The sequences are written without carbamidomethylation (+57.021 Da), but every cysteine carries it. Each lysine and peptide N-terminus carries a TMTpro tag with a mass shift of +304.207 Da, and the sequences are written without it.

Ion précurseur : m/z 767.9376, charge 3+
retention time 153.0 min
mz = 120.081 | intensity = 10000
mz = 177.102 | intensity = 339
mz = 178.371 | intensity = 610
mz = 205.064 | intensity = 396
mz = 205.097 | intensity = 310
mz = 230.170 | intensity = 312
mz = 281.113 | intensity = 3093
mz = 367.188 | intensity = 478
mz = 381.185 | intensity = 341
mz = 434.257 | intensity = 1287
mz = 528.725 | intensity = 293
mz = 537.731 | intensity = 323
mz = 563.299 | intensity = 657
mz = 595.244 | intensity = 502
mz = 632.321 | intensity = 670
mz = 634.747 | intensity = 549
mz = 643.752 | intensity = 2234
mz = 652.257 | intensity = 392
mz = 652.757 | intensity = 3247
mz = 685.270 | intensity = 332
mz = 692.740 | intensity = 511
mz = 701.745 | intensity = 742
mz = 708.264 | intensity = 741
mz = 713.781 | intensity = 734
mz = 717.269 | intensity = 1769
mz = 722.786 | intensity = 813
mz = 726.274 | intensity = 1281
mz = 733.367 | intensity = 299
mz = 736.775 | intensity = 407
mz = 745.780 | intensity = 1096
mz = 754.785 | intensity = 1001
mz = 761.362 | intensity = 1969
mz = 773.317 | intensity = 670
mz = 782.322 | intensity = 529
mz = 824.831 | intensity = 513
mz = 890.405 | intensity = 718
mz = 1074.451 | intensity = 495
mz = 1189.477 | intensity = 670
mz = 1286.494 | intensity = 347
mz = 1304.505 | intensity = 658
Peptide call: EES(+79.97)EES(+79.97)DDDM(+15.99)GFGLFD - 0.90
PTMs: phosphorylation on S3, phosphorylation on S6 and oxidation on M10; Formula: C83[13C]7H131N17[15N]2O45P2S; Theoretical neutral mass: 2300.7918 Da; Mass error: -0.4 ppm; Matched intensity: 46%; Bond coverage: 3 of 15; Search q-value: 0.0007; Precursor neutral mass: 2300.791 Da; Residues the ladder does not order: S3-L14, F15-D16
Fragment assignments:
immonium F: 120.081
y2: 281.113
b4-H3PO4: 761.362
b1: 434.257
b5-H3PO4: 890.405
b3-H3PO4: 632.321
b2: 563.299
int. M(+15.99)G: 205.064
int. GF-CO: 177.102
int. GF: 205.097

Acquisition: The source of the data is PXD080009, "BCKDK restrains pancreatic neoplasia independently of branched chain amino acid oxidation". The origin of the sample is Mus musculus. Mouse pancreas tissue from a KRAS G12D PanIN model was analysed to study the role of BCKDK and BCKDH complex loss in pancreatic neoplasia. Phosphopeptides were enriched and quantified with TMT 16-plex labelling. Experimental condition: material: pancreas tissue; extract: phosphopeptide enrichment (Fe-NTA). Proteins were digested with trypsin. Instrument: Orbitrap Fusion Lumos, HCD.